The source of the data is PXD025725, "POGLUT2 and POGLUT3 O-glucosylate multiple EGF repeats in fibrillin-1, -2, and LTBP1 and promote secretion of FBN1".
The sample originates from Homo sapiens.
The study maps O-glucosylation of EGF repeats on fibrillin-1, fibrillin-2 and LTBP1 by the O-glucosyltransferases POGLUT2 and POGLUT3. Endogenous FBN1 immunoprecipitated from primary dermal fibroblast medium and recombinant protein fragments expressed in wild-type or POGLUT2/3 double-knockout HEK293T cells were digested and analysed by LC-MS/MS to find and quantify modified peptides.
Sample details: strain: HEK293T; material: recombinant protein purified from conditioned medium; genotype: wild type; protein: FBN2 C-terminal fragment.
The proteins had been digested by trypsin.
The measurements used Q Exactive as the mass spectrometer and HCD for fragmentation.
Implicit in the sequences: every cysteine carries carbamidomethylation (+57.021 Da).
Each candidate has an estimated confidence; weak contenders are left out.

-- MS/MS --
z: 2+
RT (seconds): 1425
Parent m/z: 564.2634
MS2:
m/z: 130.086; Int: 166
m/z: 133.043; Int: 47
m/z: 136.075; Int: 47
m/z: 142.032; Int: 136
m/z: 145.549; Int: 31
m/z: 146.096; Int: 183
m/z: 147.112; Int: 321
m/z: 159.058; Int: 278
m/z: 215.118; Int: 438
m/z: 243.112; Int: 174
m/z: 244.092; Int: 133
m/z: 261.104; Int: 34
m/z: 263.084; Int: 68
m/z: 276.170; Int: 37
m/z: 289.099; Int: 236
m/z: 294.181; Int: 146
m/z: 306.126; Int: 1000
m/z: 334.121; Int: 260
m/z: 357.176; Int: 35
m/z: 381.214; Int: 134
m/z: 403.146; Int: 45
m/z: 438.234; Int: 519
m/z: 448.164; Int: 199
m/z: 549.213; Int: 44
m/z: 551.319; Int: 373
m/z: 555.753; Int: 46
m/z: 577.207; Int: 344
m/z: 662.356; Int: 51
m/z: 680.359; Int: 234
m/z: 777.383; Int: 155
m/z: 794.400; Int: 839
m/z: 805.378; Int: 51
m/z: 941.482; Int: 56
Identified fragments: 147.112 -> y1 +K, 294.181 -> y2 +F, 381.214 -> y3 +S, 438.234 -> y4 +G, 551.319 -> y5 +I, 680.359 -> y6 +E, 794.400 -> y7 +N, 334.121 -> b2 +[Delta:H(2)C(2)]-CF, 448.164 -> b3 +N, 577.207 -> b4 +E, 130.086 -> y1-NH3, 276.170 -> y2-H2O, 662.356 -> y6-H2O, 777.383 -> y7-NH3, 159.058 -> a1, 306.126 -> a2, 549.213 -> a4, 555.753 -> prec-NH3²⁺, 244.092 -> internal-NE, 357.176 -> internal-NEI, 133.043 -> Imm-C(cam)
Sequence: [Delta:H(2)C(2)]-CFNEIGSFK (confidence 90%)
Monoisotopic mass: 1126.5117 Da; Mass error: +0.5 ppm; Cleavages seen: 7 of 8; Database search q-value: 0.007; From protein: Fibrillin-2 (FBN2, P35556); Order not shown by the fragments: C1-F2